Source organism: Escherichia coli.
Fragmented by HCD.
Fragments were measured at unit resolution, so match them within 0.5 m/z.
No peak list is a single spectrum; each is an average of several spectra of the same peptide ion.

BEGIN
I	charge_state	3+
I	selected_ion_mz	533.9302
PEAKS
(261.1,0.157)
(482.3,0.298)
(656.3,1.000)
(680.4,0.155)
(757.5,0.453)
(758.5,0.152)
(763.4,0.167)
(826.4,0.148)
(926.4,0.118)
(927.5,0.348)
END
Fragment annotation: 261.1: y2+, 656.3: y6+, 757.5: y7+, 927.5: y9+, 826.4: b7-NH3+, 926.4: b8-H2O+, 758.5: y7+ M+1
Interpretation: YNEEHGITPQGLNK (good, 90%)
Formula: C69H106N20O24
Share of listed intensity explained: 79%
Protein: UvrABC system protein B (uvrB, P0A8F8)
Residues: 578-591
Protein's organism: Escherichia coli
Residues whose order the peaks leave open: Y1-H5, G6-I7, P9-L12, N13-K14